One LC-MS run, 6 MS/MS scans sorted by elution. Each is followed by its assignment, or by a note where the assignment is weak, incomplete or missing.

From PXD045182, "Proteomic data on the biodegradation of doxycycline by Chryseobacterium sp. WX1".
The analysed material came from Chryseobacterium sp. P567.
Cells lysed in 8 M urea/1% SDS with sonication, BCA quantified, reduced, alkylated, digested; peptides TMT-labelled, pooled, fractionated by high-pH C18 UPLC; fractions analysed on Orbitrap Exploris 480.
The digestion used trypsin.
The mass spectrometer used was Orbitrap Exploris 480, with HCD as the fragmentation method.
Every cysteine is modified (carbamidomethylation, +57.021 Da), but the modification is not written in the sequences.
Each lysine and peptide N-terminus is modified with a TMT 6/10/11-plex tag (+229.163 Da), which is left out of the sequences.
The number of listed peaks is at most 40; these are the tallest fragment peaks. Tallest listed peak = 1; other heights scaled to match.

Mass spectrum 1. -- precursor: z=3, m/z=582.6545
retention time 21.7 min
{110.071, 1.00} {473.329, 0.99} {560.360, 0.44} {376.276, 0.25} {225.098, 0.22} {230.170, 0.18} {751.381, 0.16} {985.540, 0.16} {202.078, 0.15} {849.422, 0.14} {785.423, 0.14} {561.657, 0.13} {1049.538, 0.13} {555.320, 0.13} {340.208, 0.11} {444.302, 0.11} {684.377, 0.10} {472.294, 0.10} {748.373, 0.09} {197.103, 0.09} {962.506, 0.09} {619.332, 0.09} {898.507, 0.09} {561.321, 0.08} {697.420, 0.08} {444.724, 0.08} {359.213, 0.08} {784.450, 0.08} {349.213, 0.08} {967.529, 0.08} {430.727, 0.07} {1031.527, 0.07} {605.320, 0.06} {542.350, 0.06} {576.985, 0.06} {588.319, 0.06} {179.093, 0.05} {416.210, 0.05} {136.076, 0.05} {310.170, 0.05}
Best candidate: EIM[+15.9949]ETLSHSPK
P(correct): 0.99
Competing matches: -
Cleavages seen: 10 of 10 | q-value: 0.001 | Measured neutral mass: 1744.942 Da
Labelled peaks:
m/z 110.071: Imm-H
m/z 197.103: int. SH-CO
m/z 225.098: int. SH
m/z 230.170: whole tag
m/z 340.208: y4-H2O 2+
m/z 349.213: y4 2+
m/z 359.213: b1
m/z 376.276: y1
m/z 444.302: a2
m/z 472.294: b2
m/z 473.329: y2
m/z 542.350: y3-H2O
m/z 560.360: y3
m/z 561.321: parent-CH4SO 3+
m/z 561.657: parent-CH4SO 3+ M+1
m/z 576.985: parent-NH3 3+
m/z 619.332: b3
m/z 684.377: b4-CH4SO
m/z 697.420: y4
m/z 748.373: b4
m/z 784.450: y5
m/z 785.423: b5-CH4SO
m/z 849.422: b5
m/z 898.507: b6-CH4SO
m/z 962.506: b6
m/z 985.540: b7-CH4SO
m/z 1031.527: b7-H2O
m/z 1049.538: b7

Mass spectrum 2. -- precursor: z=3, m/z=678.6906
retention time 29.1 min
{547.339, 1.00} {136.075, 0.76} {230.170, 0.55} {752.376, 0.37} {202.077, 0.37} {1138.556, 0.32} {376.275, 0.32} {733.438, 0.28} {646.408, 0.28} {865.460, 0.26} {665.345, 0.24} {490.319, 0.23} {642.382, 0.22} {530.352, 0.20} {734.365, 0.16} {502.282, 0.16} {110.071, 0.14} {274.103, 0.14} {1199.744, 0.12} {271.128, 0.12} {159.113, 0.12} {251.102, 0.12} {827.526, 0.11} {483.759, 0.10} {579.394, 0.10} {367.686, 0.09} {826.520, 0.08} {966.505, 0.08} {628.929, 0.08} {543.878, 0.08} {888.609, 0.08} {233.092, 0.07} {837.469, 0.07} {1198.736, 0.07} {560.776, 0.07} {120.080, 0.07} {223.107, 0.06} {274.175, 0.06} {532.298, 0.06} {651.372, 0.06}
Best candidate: NGTYSLTGDYSVGNK
P(correct): 0.99
Competing matches: -
Cleavages seen: 11 of 14 | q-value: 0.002 | Measured neutral mass: 2033.050 Da
Labelled peaks:
m/z 136.075: Imm-Y
m/z 223.107: int. YS-CO
m/z 230.170: whole tag
m/z 233.092: int. YS-H2O
m/z 251.102: int. YS
m/z 274.103: int. TGD
m/z 274.175: y3 2+
m/z 376.275: y1
m/z 490.319: y2
m/z 502.282: b3
m/z 547.339: y3
m/z 646.408: y4
m/z 665.345: b4
m/z 733.438: y5
m/z 734.365: b5-H2O
m/z 752.376: b5
m/z 837.469: a6
m/z 865.460: b6
m/z 966.505: b7
m/z 1138.556: b9

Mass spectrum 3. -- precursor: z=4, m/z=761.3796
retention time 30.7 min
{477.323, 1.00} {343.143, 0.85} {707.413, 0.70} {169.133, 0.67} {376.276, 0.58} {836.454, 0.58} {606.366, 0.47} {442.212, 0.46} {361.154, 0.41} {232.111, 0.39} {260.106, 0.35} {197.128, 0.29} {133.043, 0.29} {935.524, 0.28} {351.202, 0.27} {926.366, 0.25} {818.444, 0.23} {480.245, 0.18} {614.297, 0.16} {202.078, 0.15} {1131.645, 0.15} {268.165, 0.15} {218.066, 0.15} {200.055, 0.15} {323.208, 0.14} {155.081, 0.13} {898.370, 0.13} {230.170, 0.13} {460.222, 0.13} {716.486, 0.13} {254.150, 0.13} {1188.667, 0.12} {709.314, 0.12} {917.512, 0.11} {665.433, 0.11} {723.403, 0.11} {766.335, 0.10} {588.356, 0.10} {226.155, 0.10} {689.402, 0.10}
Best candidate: unassigned
Measured neutral mass: 3041.489 Da

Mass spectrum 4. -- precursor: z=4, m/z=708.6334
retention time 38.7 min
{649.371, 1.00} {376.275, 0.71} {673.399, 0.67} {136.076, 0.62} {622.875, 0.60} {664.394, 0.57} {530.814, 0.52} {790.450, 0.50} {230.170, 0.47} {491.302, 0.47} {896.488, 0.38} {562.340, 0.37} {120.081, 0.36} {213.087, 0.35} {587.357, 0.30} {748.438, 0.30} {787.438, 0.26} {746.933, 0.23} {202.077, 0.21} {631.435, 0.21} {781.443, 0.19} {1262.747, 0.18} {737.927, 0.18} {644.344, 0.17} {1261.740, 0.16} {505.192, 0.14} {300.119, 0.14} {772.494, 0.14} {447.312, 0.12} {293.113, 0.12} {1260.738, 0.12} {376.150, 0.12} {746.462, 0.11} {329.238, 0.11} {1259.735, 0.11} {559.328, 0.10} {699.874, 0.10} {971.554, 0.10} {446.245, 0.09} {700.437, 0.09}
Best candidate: KGMGIDLATFSPDYEVSADK
P(correct): 0.99
Competing matches: -
Cleavages seen: 12 of 19 | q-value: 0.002 | Measured neutral mass: 2830.504 Da
Labelled peaks:
m/z 120.081: Imm-F
m/z 136.076: Imm-Y
m/z 213.087: int. PD
m/z 230.170: whole tag
m/z 293.113: int. YE
m/z 300.119: int. SPD
m/z 376.150: int. PDY
m/z 376.275: y1
m/z 491.302: y2
m/z 505.192: int. PDYE
m/z 530.814: b6 2+
m/z 562.340: y3
m/z 587.357: b7 2+
m/z 622.875: b8 2+
m/z 649.371: y4
m/z 664.394: b9-H2O 2+
m/z 673.399: b9 2+
m/z 737.927: b10-H2O 2+
m/z 746.933: b10 2+
m/z 748.438: y5
m/z 781.443: b11-H2O 2+
m/z 790.450: b11 2+
m/z 896.488: b13 2+

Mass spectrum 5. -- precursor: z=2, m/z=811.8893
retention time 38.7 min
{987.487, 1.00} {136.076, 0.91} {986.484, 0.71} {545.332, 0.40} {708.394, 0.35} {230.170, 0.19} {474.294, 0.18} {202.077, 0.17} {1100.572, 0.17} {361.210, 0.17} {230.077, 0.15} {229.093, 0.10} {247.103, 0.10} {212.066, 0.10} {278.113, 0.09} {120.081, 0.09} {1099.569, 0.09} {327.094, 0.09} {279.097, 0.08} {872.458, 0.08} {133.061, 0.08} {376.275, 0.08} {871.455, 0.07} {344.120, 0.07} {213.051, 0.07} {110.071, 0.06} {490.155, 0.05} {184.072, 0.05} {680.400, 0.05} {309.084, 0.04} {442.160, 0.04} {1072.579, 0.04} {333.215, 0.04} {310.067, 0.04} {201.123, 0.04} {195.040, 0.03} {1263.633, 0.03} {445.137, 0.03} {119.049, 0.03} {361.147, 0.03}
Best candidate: MLAYYDIYNNN
P(correct): 0.99
Competing matches: -
Cleavages seen: 10 of 10 | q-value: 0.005 | Measured neutral mass: 1621.764 Da
Labelled peaks:
m/z 133.061: y1
m/z 136.076: Imm-Y
m/z 229.093: y2-H2O
m/z 230.077: y2-NH3
m/z 230.170: whole tag
m/z 247.103: y2
m/z 278.113: int. YN
m/z 279.097: int. YD
m/z 333.215: a1
m/z 344.120: y3-NH3
m/z 361.147: y3
m/z 361.210: b1
m/z 442.160: int. YYD
m/z 474.294: b2
m/z 545.332: b3
m/z 680.400: a4
m/z 708.394: b4
m/z 871.455: b5
m/z 986.484: b6
m/z 1099.569: b7

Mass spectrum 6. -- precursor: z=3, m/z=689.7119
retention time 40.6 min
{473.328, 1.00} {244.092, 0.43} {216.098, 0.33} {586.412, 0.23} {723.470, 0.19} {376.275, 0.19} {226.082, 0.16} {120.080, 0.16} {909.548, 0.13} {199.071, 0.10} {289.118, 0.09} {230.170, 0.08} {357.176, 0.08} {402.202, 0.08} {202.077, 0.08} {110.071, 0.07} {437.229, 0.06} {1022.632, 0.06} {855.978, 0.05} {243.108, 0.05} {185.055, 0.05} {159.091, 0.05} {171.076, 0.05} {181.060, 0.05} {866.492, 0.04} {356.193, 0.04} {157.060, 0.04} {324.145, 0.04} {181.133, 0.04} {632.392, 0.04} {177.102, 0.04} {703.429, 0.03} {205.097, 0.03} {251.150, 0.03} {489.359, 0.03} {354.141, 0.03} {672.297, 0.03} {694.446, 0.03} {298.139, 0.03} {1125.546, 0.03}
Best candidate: unknown
Measured neutral mass: 2066.114 Da